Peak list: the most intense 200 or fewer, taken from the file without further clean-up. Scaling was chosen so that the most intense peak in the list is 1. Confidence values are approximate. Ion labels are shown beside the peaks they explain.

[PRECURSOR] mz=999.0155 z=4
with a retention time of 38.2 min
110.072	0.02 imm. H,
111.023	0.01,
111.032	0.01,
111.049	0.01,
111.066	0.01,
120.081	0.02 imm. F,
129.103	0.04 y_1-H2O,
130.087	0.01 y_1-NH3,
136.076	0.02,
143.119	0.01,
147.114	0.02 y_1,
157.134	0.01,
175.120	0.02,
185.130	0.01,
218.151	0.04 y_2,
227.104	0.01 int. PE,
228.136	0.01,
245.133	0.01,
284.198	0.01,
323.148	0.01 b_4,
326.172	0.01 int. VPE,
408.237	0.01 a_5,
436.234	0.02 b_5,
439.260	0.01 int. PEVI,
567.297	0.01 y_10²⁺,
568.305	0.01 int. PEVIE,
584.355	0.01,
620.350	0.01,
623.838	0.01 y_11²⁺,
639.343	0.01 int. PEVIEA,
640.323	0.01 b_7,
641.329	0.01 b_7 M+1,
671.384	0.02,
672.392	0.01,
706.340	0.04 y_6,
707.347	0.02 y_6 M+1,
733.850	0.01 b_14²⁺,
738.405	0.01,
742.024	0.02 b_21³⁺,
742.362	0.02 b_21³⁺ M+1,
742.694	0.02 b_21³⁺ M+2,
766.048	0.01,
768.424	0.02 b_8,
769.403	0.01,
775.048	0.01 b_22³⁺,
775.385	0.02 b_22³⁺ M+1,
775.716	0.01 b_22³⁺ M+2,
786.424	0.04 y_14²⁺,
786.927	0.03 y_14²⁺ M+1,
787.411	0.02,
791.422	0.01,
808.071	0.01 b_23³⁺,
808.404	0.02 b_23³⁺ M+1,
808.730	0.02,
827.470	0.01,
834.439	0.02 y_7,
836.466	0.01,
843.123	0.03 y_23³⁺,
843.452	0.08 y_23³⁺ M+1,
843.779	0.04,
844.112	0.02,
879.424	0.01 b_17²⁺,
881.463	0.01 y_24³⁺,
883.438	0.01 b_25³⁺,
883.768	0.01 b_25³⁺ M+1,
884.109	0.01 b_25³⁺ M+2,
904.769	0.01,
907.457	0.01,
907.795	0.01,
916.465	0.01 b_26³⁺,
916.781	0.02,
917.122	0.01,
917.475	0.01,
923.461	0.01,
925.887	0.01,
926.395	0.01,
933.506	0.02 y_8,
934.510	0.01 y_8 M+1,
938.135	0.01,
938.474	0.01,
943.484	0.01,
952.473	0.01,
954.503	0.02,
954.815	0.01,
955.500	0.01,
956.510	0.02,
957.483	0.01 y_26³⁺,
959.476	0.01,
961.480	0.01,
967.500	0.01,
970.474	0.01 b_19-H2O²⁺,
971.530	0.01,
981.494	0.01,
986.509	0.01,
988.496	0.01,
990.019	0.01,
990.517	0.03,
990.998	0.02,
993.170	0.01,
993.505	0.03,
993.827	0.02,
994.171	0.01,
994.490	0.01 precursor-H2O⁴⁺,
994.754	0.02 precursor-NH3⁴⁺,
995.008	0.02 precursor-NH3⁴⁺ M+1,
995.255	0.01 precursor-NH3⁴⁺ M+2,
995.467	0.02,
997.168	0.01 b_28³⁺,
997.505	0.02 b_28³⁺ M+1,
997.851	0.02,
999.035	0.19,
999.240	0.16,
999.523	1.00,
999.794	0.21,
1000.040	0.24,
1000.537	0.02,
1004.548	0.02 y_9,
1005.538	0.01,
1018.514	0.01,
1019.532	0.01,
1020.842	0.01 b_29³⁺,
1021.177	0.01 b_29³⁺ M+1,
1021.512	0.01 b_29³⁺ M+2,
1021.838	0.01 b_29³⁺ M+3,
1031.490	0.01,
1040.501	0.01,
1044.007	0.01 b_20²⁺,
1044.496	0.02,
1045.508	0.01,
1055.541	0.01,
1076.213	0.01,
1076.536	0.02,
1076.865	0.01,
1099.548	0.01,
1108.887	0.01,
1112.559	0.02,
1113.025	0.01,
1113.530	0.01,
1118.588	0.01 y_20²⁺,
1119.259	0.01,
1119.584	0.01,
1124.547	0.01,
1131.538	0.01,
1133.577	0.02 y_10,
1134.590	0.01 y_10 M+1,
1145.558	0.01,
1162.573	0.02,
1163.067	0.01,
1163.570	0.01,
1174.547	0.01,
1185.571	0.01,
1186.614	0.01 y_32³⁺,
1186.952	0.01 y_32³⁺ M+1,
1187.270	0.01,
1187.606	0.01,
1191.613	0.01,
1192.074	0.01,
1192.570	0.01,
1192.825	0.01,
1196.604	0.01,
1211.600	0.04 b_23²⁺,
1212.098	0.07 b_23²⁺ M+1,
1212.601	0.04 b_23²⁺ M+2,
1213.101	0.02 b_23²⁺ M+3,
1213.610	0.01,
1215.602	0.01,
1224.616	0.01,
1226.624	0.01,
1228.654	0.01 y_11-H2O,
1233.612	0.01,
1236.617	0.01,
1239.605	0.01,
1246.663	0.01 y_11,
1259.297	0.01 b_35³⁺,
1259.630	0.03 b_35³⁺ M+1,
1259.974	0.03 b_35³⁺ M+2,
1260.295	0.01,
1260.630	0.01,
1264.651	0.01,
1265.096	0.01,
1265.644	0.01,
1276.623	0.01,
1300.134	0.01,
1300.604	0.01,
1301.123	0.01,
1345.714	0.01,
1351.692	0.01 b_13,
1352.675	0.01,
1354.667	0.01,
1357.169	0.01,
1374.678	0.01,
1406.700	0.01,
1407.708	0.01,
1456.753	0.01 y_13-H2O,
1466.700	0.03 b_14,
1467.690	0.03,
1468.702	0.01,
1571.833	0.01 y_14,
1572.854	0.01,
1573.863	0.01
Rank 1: AGGHLGFKPEEIDDPGHSLEHVVPEVIEAVKPFEDAK
Estimated confidence: very strong
Alternatives: nothing close
Modifications: none | Molecular formula: C180H274N46O57 | Error: +9.3 ppm | Cleavages seen: 21 of 36 | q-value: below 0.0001 | Protein: Oxidoreductase, 2-nitropropane dioxygenase family (DVU_2064, Q72AD3) | Residues: 173-209 | Protein's organism: Nitratidesulfovibrio vulgaris | Order not fixed by the main ion series: A1-H4, G6-F7, P9-E11, I12-D13, P15-H17, S18-E20, P24-E25, P32-D35

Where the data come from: Species listed for the study: Nitratidesulfovibrio vulgaris str. Hildenborough and Methanococcus maripaludis S2. Recorded for this sample: material: whole cells; medium: CCMA medium, anaerobic, 37 °C; time: stationary phase. Protease used: trypsin. Measured on Orbitrap Exploris 480 (HCD).